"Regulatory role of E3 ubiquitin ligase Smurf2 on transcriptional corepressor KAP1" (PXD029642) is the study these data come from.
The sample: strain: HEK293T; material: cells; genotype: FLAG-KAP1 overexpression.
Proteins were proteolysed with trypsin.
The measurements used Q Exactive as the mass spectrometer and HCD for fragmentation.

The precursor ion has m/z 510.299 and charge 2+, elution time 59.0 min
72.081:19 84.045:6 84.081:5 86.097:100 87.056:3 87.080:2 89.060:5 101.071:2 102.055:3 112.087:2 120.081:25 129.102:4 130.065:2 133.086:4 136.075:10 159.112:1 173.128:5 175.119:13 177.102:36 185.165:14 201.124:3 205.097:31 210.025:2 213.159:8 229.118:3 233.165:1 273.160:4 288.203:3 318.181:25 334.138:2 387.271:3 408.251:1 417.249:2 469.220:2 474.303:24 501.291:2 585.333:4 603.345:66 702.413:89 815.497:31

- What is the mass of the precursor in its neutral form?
  The neutral mass is 1018.583 Da, from (m/z − 1.00728) × 2.

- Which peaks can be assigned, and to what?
  72.081 (V immonium) | 84.045 (E-H2O immonium) | 86.097 (L/I immonium) | 102.055 (E immonium) | 112.087 (R-NH3 immonium) | 120.081 (F immonium) | 175.119 (y1) | 177.102 (a2) | 185.165 (int IV-CO) | 201.124 (int VE-CO) | 205.097 (b2) | 213.159 (int IV) | 229.118 (int VE) | 288.203 (y2) | 318.181 (b3) | 387.271 (y3) | 408.251 (y7 2+) | 417.249 (b4) | 474.303 (y4) | 501.291 (precursor-H2O 2+) | 585.333 (y5-H2O) | 603.345 (y5) | 702.413 (y6) | 815.497 (y7)

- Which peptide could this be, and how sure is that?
  GFIVESVLR
Assignment confidence: high